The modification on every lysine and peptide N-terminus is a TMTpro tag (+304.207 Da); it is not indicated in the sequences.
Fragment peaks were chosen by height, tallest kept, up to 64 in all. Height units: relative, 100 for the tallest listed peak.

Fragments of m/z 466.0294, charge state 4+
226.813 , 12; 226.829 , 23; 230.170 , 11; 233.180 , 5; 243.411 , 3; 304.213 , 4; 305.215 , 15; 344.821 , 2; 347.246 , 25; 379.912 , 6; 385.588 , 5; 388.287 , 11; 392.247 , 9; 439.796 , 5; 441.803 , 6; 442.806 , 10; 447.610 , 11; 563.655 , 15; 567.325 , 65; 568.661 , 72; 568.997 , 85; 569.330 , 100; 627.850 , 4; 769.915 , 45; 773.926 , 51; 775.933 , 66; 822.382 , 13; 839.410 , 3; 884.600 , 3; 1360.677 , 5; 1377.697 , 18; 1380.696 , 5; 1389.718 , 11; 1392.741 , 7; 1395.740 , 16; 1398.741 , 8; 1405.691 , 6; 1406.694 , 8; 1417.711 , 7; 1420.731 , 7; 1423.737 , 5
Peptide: SEGEDKKR (0.90)
Chemical formula: C61[13C]21H140N16[15N]6O25 | Calculated monoisotopic mass: 1860.0887 Da | Precursor mass error: -0.1 ppm | Explained intensity: 11% | Bond coverage: 5 of 7 | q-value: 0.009 | From protein: Uncharacterized protein (Bd2058, Q6MLF3) | Residues: 343-350 | Taxon: Bdellovibrio bacteriovorus | Residues whose order the peaks leave open: G3-E4, K7-R8
Ions assigned: 304.213 -> y2(2+), 347.246 -> y3(3+), 385.588 -> y4(3+), 447.610 -> y6(3+), 392.247 -> b1, 822.382 -> b5, 627.850 -> b6(2+), 305.215 -> cleaved tag

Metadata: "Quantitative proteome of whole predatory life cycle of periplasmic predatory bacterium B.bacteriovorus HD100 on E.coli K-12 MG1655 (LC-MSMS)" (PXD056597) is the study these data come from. The sample derives from Bdellovibrio bacteriovorus HD100. The sample: strain: HD100 and K-12 MG1655; material: cell pellet; genotype: wild type; medium: Ca/HEPES buffer. The digestion used trypsin. Source instrument: Orbitrap Fusion Lumos.